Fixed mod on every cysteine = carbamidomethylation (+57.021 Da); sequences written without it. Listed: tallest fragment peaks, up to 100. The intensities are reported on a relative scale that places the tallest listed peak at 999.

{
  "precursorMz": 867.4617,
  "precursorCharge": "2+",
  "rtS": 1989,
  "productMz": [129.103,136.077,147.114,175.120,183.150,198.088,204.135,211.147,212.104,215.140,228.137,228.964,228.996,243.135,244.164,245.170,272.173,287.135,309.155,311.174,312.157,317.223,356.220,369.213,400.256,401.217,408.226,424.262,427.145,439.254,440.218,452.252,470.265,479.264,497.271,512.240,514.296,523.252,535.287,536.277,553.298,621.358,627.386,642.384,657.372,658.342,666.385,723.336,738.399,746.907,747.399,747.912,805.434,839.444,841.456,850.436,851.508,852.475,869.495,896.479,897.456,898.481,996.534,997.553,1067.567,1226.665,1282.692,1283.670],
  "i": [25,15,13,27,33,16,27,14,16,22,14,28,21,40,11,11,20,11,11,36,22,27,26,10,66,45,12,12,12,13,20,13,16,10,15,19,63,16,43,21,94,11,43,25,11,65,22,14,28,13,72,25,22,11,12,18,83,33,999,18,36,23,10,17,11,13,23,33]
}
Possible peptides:
* EIPLGGTAVGTGVNSHPK [90%]
Mods: none
Elemental formula: C75H124N22O25
Measured neutral mass: 1732.909 Da
Peak annotations:
  129.103 y(1)-H2O
  147.114 y(1)
  215.140 a(2)
  243.135 b(2)
  244.164 y(2)
  440.218 y(9)-NH3(2+)
  738.399 y(7)
  839.444 y(8)
  896.479 y(9)
  996.534 b(11)

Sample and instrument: Sample conditions: organism: Metallosphaera javensis; material: whole cells; treatment: none (host monoculture). Protease for the digest: trypsin. Which instrument and fragmentation? Orbitrap Exploris 480 and HCD.